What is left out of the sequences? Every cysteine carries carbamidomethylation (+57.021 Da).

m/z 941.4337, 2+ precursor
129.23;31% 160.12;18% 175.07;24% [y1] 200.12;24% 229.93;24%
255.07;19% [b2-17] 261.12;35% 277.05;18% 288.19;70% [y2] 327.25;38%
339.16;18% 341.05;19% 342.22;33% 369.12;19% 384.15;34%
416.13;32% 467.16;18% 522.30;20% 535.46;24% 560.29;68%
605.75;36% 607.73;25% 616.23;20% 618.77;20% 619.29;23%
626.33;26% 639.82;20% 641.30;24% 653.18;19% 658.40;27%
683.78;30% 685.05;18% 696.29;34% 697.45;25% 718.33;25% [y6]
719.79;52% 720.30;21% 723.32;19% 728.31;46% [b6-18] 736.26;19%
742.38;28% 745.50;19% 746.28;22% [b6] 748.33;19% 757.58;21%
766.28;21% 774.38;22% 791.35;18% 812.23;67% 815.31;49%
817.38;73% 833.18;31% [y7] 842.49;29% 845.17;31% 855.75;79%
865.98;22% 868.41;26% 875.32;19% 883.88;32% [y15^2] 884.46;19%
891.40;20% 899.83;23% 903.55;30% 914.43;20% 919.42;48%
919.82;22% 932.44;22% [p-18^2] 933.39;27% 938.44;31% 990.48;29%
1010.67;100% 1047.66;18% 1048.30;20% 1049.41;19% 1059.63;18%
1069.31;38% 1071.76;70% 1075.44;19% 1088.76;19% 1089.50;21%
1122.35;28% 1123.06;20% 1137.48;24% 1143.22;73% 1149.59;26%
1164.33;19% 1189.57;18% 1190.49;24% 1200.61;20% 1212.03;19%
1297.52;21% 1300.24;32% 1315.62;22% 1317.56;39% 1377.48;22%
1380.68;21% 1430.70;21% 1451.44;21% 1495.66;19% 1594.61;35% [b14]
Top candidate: DRTPIYMTADAEDDLR
Conf.: 0.90
Mods: none | Formula: C78H124N22O30S | Monoisotopic mass: 1880.8574 Da | Error: -2.4 ppm | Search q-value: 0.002 | Neutral mass: 1880.853 Da | Residues whose order the peaks leave open: R2-Y6, M7-A9, A11-D14

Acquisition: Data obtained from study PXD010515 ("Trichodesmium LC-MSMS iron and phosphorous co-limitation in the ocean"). Sample from Trichodesmium erythraeum IMS101. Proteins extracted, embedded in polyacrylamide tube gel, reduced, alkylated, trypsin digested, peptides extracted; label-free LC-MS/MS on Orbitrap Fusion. Recorded for this sample: strain: IMS101. Digest: trypsin. These spectra were measured on Orbitrap Fusion. Fragment m/z values are accurate only to about 0.5.